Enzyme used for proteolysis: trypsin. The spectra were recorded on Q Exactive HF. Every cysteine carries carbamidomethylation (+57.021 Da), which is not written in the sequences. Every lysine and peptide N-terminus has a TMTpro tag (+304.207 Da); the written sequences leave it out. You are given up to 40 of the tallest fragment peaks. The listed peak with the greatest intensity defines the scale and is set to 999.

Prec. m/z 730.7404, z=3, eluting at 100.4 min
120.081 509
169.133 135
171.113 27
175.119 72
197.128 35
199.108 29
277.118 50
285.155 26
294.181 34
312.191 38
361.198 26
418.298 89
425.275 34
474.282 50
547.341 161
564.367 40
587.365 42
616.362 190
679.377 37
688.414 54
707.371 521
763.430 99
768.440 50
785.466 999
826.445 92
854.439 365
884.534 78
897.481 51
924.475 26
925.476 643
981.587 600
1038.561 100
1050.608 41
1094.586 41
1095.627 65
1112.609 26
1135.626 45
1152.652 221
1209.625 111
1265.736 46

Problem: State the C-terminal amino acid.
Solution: Arginine (R).

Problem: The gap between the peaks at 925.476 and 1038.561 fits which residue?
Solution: For a gap of 113.085, the match is leucine or isoleucine (L/I), with residue mass 113.084.

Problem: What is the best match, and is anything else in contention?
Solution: LECFALGNPVPTILWR - 0.99

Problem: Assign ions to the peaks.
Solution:
120.081,imm F
169.133,internal-PV-CO
171.113,internal-LG
175.119,y1+
197.128,internal-PV
199.108,internal-PT
285.155,internal-LGN
294.181,internal-PVP
312.191,internal-PTI
361.198,y2+
418.298,b1+
425.275,internal-PTIL
474.282,y3+
547.341,b2+
587.365,y4+
679.377,a3+
688.414,y5+
707.371,b3+
768.440,y6-NH3+
785.466,y6+
826.445,a4+
854.439,b4+
884.534,y7+
897.481,a5+
925.476,b5+
981.587,y8+
1038.561,b6+
1095.627,y9+
1135.626,y10-NH3+
1152.652,y10+
1209.625,b8+
1265.736,y11+